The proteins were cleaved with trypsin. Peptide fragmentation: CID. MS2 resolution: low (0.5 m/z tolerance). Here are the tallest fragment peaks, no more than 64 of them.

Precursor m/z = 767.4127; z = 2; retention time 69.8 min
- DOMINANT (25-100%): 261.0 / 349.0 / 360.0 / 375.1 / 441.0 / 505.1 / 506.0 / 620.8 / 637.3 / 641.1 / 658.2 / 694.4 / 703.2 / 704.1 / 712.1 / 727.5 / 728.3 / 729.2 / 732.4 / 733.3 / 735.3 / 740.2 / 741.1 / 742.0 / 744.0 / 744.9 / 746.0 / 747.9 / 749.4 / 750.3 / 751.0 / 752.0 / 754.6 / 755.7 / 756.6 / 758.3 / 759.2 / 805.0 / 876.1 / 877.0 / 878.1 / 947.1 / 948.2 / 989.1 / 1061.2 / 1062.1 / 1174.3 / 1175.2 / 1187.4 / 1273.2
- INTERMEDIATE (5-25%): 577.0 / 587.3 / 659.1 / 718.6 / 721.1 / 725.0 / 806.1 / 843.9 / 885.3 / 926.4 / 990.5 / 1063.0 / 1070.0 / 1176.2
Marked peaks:
- y3, 349.0
- b3, 360.0
- y5, 577.0
- y12 2+, 637.3
- b6-NH3, 641.1
- b6, 658.2
- b7-NH3, 712.1
- b7, 729.2
- parent-H2O 2+, 758.3
- y7, 805.0
- y7 iso1, 806.1
- y8, 876.1
- y8 iso1, 877.0
- y9, 947.1
- y10, 1061.2
- y10 iso1, 1062.1
- y11, 1174.3
- y11 iso1, 1175.2
- y12, 1273.2
Possible identities:
* FLVLNAADLDIDSK, 99%
PTMs: none; Formula: C69H112N16O23; Calculated mass: 1532.8086 Da; Error: +1.4 ppm; Matched intensity: 30%; Bonds covered: 8 of 13; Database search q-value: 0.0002